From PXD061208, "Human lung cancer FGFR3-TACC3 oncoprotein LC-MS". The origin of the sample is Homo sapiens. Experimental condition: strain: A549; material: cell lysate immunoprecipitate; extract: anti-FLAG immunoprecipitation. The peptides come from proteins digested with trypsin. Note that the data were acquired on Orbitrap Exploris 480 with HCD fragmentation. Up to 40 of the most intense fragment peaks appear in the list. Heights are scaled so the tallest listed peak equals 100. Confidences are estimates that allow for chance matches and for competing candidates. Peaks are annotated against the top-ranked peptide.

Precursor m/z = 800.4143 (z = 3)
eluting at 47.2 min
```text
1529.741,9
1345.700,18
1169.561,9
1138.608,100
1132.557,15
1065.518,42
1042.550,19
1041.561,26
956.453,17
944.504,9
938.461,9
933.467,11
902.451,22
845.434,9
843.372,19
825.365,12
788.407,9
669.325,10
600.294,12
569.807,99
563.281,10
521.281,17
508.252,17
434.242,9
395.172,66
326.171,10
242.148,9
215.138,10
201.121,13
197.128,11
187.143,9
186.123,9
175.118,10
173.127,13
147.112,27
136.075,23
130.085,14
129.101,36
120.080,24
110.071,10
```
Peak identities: 147.112 y1; 944.504 y8; 1041.561 y9; 521.281 y9++; 1138.608 y10; 569.807 y10++; 600.294 b5; 129.101 y1-H2O; 130.085 y1-NH3; 326.171 b3-H2O; 843.372 b8-H2O; 173.127 internal SL-CO; 187.143 internal TI-CO; 197.128 internal VP; 201.121 internal SL; 215.138 internal TI; 242.148 internal IQ; 120.080 imm. F
Best match: ETIQQSSSLTSVPPTTFSLTFK
Assignment confidence: 60%